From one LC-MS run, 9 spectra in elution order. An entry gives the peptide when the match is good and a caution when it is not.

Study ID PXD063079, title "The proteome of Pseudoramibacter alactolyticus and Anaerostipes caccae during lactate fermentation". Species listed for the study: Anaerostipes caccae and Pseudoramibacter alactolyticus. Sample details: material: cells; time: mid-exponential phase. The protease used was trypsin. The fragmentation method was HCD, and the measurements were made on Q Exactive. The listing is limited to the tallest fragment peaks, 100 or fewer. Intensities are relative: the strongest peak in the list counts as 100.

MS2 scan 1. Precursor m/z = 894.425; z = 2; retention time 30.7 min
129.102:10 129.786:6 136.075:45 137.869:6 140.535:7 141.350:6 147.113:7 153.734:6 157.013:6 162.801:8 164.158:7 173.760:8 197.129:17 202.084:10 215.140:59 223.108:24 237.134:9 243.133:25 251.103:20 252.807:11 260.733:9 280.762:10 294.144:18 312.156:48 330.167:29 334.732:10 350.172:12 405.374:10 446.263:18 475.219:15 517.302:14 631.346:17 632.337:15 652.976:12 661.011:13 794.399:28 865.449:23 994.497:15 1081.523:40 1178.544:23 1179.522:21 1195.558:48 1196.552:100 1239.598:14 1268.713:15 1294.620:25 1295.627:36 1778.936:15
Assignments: 147.113 -> y1, 446.263 -> y4, 517.302 -> y5, 631.346 -> y6, 794.399 -> y7, 865.449 -> y8, 994.497 -> y9, 1081.523 -> y10, 1196.552 -> y11, 1295.627 -> y12, 243.133 -> b2, 330.167 -> b3, 129.102 -> y1-H2O, 1178.544 -> y11-H2O, 1179.522 -> y11-NH3, 312.156 -> b3-H2O, 475.219 -> b4-H2O, 215.140 -> a2, 223.108 -> int. SY-CO, 251.103 -> int. SY, 350.172 -> int. SYV, 136.075 -> Y immonium
Proposed peptide: EISYVN[+0.9840]SEAYNAGELK (confidence 85%) / none of these (confidence 15%)

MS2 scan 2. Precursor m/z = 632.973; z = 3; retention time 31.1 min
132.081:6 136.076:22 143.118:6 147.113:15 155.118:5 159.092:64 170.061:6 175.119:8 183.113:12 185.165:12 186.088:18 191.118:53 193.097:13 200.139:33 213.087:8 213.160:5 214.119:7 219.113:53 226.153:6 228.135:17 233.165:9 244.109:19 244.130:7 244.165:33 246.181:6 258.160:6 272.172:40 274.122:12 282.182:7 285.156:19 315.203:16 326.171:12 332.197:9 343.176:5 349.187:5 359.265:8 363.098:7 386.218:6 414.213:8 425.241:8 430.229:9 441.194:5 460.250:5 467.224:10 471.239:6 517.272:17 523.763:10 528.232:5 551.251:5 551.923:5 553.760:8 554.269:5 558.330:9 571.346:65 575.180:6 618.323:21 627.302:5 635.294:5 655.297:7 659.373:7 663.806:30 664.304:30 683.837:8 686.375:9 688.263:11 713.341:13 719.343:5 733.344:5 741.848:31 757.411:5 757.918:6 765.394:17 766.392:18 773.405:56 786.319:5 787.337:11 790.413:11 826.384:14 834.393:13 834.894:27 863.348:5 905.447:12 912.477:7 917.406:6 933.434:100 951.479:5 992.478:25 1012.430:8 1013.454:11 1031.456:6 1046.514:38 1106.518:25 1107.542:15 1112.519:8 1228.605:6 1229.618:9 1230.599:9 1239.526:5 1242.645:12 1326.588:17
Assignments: 147.113 -> y1, 244.165 -> y2, 315.203 -> y3, 430.229 -> y4, 558.330 -> y5, 659.373 -> y6, 790.413 -> y7, 905.447 -> y8, 992.478 -> y9, 1106.518 -> y10, 553.760 -> y10 2+, 635.294 -> y11 2+, 1326.588 -> y12, 663.806 -> y12 2+, 713.341 -> y13 2+, 741.848 -> y14 2+, 834.894 -> y15 2+, 228.135 -> b3, 414.213 -> b4, 471.239 -> b5, 226.153 -> y2-H2O, 655.297 -> y12-NH3 2+, 733.344 -> y14-NH3 2+, 826.384 -> y15-NH3 2+, 200.139 -> a3, 386.218 -> a4, 214.119 -> int. GVG, 343.176 -> int. GVW, 136.076 -> Y immonium, 159.092 -> W immonium, 664.304 -> y12 2+ M+1
Proposed peptide: AGVWGVGYNSDMTKDAPK as its M+1 isotope (confidence 99%)

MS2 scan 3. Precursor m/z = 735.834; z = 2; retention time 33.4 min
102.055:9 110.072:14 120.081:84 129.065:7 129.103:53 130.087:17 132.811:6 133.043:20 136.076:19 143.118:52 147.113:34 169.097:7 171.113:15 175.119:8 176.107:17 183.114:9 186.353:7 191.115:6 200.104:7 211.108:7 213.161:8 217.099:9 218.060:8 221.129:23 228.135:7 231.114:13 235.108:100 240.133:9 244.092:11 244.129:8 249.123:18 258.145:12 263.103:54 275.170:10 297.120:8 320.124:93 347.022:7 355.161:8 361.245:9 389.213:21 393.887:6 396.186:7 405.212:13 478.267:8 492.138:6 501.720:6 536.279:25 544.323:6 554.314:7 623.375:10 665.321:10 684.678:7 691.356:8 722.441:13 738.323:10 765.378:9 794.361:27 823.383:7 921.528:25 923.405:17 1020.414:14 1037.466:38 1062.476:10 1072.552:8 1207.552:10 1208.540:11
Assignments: 147.113 -> y1, 275.170 -> y2, 389.213 -> y3, 536.279 -> y4, 665.321 -> y5, 794.361 -> y6, 923.405 -> y7, 1207.552 -> y10, 263.103 -> b2, 320.124 -> b3, 129.103 -> y1-H2O, 130.087 -> y1-NH3, 258.145 -> y2-NH3, 1020.414 -> y8-NH3, 235.108 -> a2, 143.118 -> int. GI-CO, 171.113 -> int. GI, 228.135 -> int. IN, 244.092 -> int. NE, 102.055 -> E immonium, 120.081 -> F immonium
Proposed peptide: DFGINEEEFNQK as its M+1 isotope (confidence 99%)

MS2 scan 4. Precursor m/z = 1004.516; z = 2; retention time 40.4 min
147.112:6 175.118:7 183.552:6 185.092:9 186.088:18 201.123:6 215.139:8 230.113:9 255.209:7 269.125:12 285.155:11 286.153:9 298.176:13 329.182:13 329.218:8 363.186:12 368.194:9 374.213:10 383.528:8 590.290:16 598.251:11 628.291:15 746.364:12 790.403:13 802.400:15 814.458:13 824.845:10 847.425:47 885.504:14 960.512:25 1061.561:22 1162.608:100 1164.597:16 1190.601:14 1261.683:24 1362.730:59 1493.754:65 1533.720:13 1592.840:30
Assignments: 175.118 -> y1, 374.213 -> y3, 590.290 -> y5, 790.403 -> y7, 847.425 -> y8, 960.512 -> y9, 1061.561 -> y10, 1162.608 -> y11, 1261.683 -> y12, 1362.730 -> y13, 1493.754 -> y14, 1592.840 -> y15, 186.088 -> b2, 746.364 -> b7, 286.153 -> y2-NH3, 269.125 -> b3-H2O, 201.123 -> int. TV, 215.139 -> int. TL, 230.113 -> int. QT, 329.182 -> int. TQV
Proposed peptide: GQTQVMTVTTLGSLSEAQR as its M+1 isotope (confidence 99%)

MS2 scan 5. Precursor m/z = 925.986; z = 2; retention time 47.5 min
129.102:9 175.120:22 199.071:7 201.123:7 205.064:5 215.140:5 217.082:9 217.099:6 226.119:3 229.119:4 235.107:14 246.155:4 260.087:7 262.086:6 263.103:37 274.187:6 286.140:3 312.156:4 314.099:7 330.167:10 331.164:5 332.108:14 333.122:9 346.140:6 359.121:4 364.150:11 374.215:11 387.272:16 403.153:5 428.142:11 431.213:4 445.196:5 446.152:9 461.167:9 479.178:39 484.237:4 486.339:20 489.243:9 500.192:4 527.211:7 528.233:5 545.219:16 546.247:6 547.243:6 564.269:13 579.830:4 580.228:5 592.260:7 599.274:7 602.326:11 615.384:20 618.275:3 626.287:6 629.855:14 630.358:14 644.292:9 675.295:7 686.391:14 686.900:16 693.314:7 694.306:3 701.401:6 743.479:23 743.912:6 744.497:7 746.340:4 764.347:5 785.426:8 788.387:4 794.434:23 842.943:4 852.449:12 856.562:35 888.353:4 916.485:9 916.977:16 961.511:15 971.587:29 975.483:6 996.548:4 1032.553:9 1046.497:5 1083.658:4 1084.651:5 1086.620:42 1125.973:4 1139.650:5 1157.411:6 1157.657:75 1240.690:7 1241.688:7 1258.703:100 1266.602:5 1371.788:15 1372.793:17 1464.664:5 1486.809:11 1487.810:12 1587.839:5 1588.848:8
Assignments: 175.120 -> y1, 274.187 -> y2, 387.272 -> y3, 486.339 -> y4, 615.384 -> y5, 743.479 -> y6, 856.562 -> y7, 971.587 -> y8, 1086.620 -> y9, 1157.657 -> y10, 1258.703 -> y11, 629.855 -> y11 2+, 1371.788 -> y12, 686.391 -> y12 2+, 1486.809 -> y13, 743.912 -> y13 2+, 794.434 -> y14 2+, 263.103 -> b2, 364.150 -> b3, 479.178 -> b4, 592.260 -> b5, 693.314 -> b6, 764.347 -> b7, 1139.650 -> y10-H2O, 1240.690 -> y11-H2O, 1241.688 -> y11-NH3, 785.426 -> y14-H2O 2+, 842.943 -> y15-H2O 2+, 346.140 -> b3-H2O, 461.167 -> b4-H2O, 675.295 -> b6-H2O, 746.340 -> b7-H2O, 235.107 -> a2, 564.269 -> a5, 916.485 -> prec-H2O 2+, 916.977 -> prec-NH3 2+, 199.071 -> int. DT-H2O, 201.123 -> int. DL-CO, 215.140 -> int. LT, 217.082 -> int. DT, 229.119 -> int. DL, 312.156 -> int. TDL-H2O, 314.099 -> int. DTD-H2O, 330.167 -> int. TDL, 332.108 -> int. DTD, 431.213 -> int. TDLT, 445.196 -> int. DTDL, 630.358 -> y11 2+ M+1, 1372.793 -> y12 M+1, 1487.810 -> y13 M+1
Proposed peptide: FDTDLTADDLKEVIVR as its M+1 isotope (confidence 99%)

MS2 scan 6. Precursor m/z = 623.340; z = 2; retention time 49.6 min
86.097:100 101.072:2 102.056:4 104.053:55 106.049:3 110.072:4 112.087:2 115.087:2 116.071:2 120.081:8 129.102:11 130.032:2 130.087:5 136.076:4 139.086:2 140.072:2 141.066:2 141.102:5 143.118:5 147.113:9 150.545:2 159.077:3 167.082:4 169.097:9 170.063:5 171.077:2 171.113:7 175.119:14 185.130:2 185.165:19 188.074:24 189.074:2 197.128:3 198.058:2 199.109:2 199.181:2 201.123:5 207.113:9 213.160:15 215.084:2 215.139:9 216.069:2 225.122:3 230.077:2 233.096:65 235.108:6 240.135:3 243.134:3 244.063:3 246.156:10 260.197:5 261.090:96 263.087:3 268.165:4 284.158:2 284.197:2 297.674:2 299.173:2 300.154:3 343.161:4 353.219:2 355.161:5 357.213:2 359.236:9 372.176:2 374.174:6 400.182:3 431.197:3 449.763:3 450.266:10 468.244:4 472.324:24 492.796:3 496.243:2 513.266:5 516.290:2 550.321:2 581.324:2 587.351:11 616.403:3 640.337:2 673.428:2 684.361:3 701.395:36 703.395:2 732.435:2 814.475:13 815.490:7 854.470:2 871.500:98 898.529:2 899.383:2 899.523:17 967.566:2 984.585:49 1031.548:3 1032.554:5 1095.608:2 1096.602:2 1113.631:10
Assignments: 175.119 -> y1, 246.156 -> y2, 472.324 -> y4, 587.351 -> y5, 701.395 -> y6, 814.475 -> y7, 871.500 -> y8, 984.585 -> y9, 492.796 -> y9 2+, 1113.631 -> y10, 261.090 -> b2, 374.174 -> b3, 431.197 -> b4, 684.361 -> y6-NH3, 854.470 -> y8-NH3, 967.566 -> y9-NH3, 1095.608 -> y10-H2O, 1096.602 -> y10-NH3, 233.096 -> a2, 143.118 -> int. IG-CO, 171.113 -> int. IG, 185.130 -> int. LA, 215.139 -> int. EI-CO, 225.122 -> int. EI-H2O, 230.077 -> int. ND, 243.134 -> int. EI, 284.197 -> int. IGL, 300.154 -> int. EIG, 343.161 -> int. LND, 400.182 -> int. GLND, 86.097 -> L/I immonium, 102.056 -> E immonium, 104.053 -> M immonium, 112.087 -> R-NH3 immonium
Proposed peptide: MEIGLNDLLAR as its M+1 isotope (confidence 99%)

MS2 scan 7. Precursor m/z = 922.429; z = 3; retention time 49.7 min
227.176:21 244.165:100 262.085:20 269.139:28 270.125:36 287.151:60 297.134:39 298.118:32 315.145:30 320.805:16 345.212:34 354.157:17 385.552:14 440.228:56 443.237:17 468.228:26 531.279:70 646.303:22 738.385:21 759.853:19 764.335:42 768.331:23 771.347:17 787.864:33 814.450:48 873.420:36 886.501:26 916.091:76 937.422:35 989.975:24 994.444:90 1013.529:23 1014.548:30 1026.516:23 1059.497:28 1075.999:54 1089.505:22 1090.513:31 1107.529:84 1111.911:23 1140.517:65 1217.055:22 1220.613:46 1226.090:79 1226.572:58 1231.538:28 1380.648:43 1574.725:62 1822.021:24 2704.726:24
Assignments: 244.165 -> y2, 345.212 -> y3, 531.279 -> y5, 646.303 -> y6, 937.422 -> y8, 994.444 -> y9, 1107.529 -> y10, 1220.613 -> y11, 1380.648 -> y12, 1574.725 -> y14, 787.864 -> y14 2+, 989.975 -> y18 2+, 1075.999 -> y20 2+, 1140.517 -> y21 2+, 315.145 -> b2, 1090.513 -> y10-NH3, 1217.055 -> y23-NH3 2+, 297.134 -> b2-H2O, 298.118 -> b2-NH3, 354.157 -> b3-H2O, 468.228 -> b4-NH3, 768.331 -> b7-H2O, 287.151 -> a2, 916.091 -> prec-H2O 3+, 227.176 -> int. IL
Proposed peptide: QWGIEGDYAGIGHC[+57.0215]ILGYQDGETPK as its M+1 isotope (confidence 99%)

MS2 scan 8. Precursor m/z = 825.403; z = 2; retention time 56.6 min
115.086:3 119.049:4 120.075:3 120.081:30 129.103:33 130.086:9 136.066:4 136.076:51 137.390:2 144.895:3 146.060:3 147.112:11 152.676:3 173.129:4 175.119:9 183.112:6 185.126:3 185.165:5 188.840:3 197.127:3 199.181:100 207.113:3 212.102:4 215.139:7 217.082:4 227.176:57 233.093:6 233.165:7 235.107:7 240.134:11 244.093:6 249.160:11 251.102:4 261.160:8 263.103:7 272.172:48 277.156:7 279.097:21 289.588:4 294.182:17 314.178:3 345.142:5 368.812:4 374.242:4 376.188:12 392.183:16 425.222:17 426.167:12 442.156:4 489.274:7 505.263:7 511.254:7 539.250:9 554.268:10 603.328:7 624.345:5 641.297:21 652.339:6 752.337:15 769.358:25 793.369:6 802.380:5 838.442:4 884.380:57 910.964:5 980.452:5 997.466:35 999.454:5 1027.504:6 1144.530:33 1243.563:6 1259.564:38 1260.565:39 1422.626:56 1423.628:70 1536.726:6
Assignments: 147.112 -> y1, 294.182 -> y2, 425.222 -> y3, 554.268 -> y4, 641.297 -> y5, 769.358 -> y6, 884.380 -> y7, 997.466 -> y8, 1144.530 -> y9, 1259.564 -> y10, 1422.626 -> y11, 227.176 -> b2, 505.263 -> b4, 652.339 -> b5, 129.103 -> y1-H2O, 130.086 -> y1-NH3, 277.156 -> y2-NH3, 752.337 -> y6-NH3, 980.452 -> y8-NH3, 199.181 -> a2, 217.082 -> int. SE, 233.165 -> int. FL-CO, 235.107 -> int. DF-CO, 244.093 -> int. DQ, 251.102 -> int. YD-CO, 261.160 -> int. FL, 263.103 -> int. DF, 279.097 -> int. YD, 345.142 -> int. QSE, 376.188 -> int. DFL, 392.183 -> int. LYD, 426.167 -> int. YDF, 539.250 -> int. LYDF, 120.081 -> F immonium, 136.076 -> Y immonium, 1260.565 -> y10 M+1, 1423.628 -> y11 M+1
Proposed peptide: ILYDFLDQSEMFK as its M+1 isotope (confidence 99%)

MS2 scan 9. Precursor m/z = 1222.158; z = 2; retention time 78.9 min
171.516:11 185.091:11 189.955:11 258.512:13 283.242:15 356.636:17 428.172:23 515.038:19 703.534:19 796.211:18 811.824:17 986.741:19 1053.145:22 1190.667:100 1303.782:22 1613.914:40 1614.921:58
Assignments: 1190.667 -> y10, 1613.914 -> y14, 1614.921 -> y14 M+1
Proposed peptide: LALETGEDPVNIPIEYVLESIK as its M+1 isotope (confidence 60%) / none of these (confidence 40%)